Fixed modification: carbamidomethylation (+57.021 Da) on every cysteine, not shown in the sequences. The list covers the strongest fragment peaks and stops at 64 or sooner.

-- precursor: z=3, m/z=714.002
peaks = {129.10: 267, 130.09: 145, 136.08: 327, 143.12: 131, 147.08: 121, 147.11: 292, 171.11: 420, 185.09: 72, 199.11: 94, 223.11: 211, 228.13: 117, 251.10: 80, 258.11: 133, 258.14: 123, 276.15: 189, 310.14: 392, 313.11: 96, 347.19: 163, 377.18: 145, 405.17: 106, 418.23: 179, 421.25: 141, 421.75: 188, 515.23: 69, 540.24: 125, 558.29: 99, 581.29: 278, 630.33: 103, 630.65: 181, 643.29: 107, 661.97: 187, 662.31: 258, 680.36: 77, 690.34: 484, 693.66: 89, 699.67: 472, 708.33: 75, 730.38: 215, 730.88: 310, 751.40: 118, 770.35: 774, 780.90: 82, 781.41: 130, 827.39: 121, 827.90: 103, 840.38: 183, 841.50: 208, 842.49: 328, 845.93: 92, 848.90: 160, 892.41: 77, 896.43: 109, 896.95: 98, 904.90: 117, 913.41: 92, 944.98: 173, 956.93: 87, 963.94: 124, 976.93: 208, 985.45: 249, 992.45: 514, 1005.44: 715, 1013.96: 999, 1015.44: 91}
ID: IGGSER(+0.98)CPRCSQAVYAAEK
Posterior probability: 0.90
Mods: citrullination on R6 | Molecular formula: C87H142N28O31S2 | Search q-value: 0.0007 | Precursor neutral mass: 2138.984 Da | Stretches of unproven order: P8-Q12
What each peak is:
mz,ion
129.10,y1-H2O
130.09,y1-NH3
136.08,imm Y
143.12,a2
147.11,y1
171.11,b2
228.13,b3
258.14,y2-H2O
276.15,y2
347.19,y3
418.23,y4
581.29,y5
680.36,y6
690.34,y12++
708.33,precursor-NH3+++
751.40,y7
770.35,y13++
848.90,y14++
904.90,y15-NH3++
913.41,y15++
956.93,y16++
976.93,y17-NH3++
985.45,y17++
1005.44,y18-NH3++
1013.96,y18++

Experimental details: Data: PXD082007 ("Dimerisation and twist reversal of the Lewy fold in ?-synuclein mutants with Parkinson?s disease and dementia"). Species: Homo sapiens. Sample conditions: material: brain; extract: sarkosyl-insoluble fraction; method: label-free LC-MS/MS, Q Exactive Plus. Digested with trypsin. Fragmentation technique: HCD.